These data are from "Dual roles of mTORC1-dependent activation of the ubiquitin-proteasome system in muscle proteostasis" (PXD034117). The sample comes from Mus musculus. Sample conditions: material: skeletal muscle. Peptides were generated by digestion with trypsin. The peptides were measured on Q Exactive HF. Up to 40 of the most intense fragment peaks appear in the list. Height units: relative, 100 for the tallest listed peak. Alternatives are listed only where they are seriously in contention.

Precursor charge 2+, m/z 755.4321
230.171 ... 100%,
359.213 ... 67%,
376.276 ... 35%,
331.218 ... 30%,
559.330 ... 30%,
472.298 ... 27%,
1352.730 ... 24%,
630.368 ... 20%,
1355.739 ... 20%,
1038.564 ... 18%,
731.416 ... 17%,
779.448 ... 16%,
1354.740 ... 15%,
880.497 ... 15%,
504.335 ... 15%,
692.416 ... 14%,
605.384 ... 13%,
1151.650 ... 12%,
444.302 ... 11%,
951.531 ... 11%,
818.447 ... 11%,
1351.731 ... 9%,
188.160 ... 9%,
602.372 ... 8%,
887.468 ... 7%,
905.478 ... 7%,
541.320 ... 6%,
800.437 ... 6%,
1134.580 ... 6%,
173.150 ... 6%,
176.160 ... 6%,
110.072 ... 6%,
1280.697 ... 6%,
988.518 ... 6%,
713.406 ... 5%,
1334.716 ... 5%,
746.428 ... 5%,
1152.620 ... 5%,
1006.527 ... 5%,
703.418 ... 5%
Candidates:
* (+229.16)-ELSATSSTQK(+229.16) (high)
Chemical formula: C58[13C]8H114N14[15N]2O23
Calculated mass: 1508.8452 Da
Order not fixed by the main ion series: none
Peak identities: intact tag at 230.171, a1+ at 331.218, b1+ at 359.213, y1+ at 376.276, a2+ at 444.302, b2+ at 472.298, y2+ at 504.335, b3-H2O+ at 541.320, b3+ at 559.330, a4+ at 602.372, y3+ at 605.384, b4+ at 630.368, y4+ at 692.416, a5+ at 703.418, b5-H2O+ at 713.406, b5+ at 731.416, precursor-H2O++ at 746.428, y5+ at 779.448, b6-H2O+ at 800.437, b6+ at 818.447, y6+ at 880.497, b7-H2O+ at 887.468, b7+ at 905.478, y7+ at 951.531, b8-H2O+ at 988.518, b8+ at 1006.527, y8+ at 1038.564, b9+ at 1134.580, y9+ at 1151.650